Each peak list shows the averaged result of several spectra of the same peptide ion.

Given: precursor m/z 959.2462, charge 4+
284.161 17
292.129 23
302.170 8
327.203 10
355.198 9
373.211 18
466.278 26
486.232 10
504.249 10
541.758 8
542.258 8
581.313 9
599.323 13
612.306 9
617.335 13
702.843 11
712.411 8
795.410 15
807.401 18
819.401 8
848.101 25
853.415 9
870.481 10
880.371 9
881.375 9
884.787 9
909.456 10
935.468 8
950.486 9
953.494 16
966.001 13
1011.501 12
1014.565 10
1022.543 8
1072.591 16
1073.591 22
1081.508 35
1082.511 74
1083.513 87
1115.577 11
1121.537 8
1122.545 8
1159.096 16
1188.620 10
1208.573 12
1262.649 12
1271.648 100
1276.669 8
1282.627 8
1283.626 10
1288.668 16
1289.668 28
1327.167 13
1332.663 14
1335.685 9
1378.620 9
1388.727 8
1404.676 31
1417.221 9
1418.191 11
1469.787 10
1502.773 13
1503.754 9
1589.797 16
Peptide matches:
#1 STLAMLLTGLYQPQSGEILLDGKPVSGEQPEDYRK | 0.99
Modifications: none
Source protein: ABC transporter ATP-binding/permease protein YojI (yojI, P33941)
Protein positions: 363-397
Fragment annotation: 1271.648 (y23++), 1404.676 (y12+), 466.278 (y3+), 848.101 (y23+++), 292.129 (YQ internal), 373.211 (b4+), 807.401 (y6+), 284.161 (b3-H2O+), 1589.797 (y14+), 1159.096 (y21++), 795.410 (y14++), 617.335 (b6+), 599.323 (b6-H2O+), 966.001 (y17++), 1327.167 (y24-NH3++), 1262.649 (y23-H2O++), 1208.573 (y10+), 702.843 (y12++), 1115.577 (y20++), 870.481 (b9-H2O+), 486.232 (b5-H2O+), 504.249 (b5+), 909.456 (y16++), 581.313 (y4+), 1335.685 (y24++), 1417.221 (y25++), 612.306 (PQSGEI internal), 355.198 (b4-H2O+), 1022.543 (y18++), 302.170 (b3+), 1122.545 (y9+ M+1), 935.468 (y7+), 1121.537 (y9+), 712.411 (b7-H2O+)

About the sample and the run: Sample: Escherichia coli. Ions fragmented via HCD.